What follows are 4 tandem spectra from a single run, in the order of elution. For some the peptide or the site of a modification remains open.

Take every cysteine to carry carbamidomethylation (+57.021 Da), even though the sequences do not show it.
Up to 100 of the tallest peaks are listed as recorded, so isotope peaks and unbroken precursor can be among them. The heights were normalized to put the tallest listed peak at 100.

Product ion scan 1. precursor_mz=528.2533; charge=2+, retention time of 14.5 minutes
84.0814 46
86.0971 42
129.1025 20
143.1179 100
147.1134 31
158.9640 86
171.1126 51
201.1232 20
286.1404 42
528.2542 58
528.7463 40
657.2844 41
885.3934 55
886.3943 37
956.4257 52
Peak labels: {"143.12": "a2", "528.25": "parent 2+", "885.39": "y8", "956.43": "y9", "171.11": "b2", "84.08": "immonium K-NH3", "86.10": "immonium L/I", "286.14": "b3", "657.28": "y6", "886.39": "y8 13C", "147.11": "y1", "201.12": "internal IS", "129.10": "y1-H2O"}
Candidates, best first:
1) VADISGDTQK and a sodium ion in place of a proton (+21.982 Da), position not fixed by the fragments, probability 90%

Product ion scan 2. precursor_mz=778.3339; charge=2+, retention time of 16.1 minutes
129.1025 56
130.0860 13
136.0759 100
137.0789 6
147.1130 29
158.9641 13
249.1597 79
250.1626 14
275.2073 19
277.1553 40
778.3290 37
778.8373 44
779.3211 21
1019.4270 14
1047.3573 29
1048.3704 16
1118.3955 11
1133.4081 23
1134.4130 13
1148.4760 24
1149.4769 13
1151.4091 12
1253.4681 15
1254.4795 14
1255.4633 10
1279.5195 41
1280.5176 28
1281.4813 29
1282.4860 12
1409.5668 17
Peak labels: {"136.08": "immonium Y", "249.16": "a2", "129.10": "y1-H2O", "1279.52": "y10", "277.16": "b2", "147.11": "y1", "1281.48": "b10", "1047.36": "b8", "1280.52": "y10 13C", "1148.48": "y9", "275.21": "y2", "1409.57": "b11", "1253.47": "a10", "250.16": "a2 13C", "1254.48": "a10 13C", "1019.43": "y8", "1149.48": "y9 13C", "130.09": "y1-NH3", "1282.49": "b10 13C", "1118.40": "b9", "137.08": "immonium Y 13C"}
Candidates, best first:
1) YLMEEDEDAYKK, carrying a sodium ion in place of a proton (+21.982 Da) at an undetermined site, probability 90%

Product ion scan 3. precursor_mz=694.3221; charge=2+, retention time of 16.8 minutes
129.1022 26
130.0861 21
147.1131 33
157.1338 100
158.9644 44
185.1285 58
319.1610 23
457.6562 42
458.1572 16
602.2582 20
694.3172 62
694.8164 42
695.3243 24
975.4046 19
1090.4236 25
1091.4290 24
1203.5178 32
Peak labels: {"157.13": "a2", "694.32": "parent 2+", "185.13": "b2", "694.82": "parent 2+ 13C", "147.11": "y1", "1203.52": "y10", "129.10": "y1-H2O", "1090.42": "y9", "695.32": "parent 2+ 13C2", "1091.43": "y9 13C", "319.16": "y3", "130.09": "y1-NH3", "602.26": "y10 2+", "975.40": "y8"}
Candidates, best first:
1) ALLDFEDKDGDK plus a sodium ion in place of a proton (+21.982 Da), site not determined, probability 40%

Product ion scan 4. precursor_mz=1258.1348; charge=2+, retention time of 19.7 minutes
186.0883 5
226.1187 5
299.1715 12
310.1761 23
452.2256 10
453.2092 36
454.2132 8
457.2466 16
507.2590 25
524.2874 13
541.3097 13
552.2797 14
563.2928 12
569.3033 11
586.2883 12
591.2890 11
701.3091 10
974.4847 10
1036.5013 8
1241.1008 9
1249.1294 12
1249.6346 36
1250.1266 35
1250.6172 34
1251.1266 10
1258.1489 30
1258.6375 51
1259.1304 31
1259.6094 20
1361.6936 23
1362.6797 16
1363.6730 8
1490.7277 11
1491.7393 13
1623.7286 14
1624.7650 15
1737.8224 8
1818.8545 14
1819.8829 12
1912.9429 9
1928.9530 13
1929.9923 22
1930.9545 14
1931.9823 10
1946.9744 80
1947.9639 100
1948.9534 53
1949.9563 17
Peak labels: {"1947.96": "y16 13C", "1946.97": "y16", "1948.95": "y16 13C2", "1249.63": "parent-NH3 2+", "453.21": "b5-NH3", "1250.13": "parent-NH3 2+ 13C", "310.18": "y2", "1929.99": "b18", "1949.96": "y16 13C3", "457.25": "y3", "1623.73": "y13", "552.28": "b6-NH3", "1928.95": "y16-H2O", "541.31": "a6", "1249.13": "parent-H2O 2+", "299.17": "b3", "586.29": "y4", "569.30": "b6", "701.31": "y5", "452.23": "b5-H2O", "1912.94": "b18-NH3", "454.21": "b5-NH3 13C", "186.09": "b2"}
Candidates, best first:
1) QGLNGVPILSEEELSLLDEFYK plus a sodium ion in place of a proton (+21.982 Da), site not determined, probability 40%

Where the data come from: Organism: Homo sapiens. Recorded for this sample: strain: SW1353; material: isolated ribosomes (cytoplasmic fraction); treatment: control (medium refresh); time: 3 days; medium: DMEM high glucose with 10% fetal calf serum; extract: sucrose cushion ribosome pellet. The proteins had been digested by trypsin. Spectra were acquired on Q Exactive HF.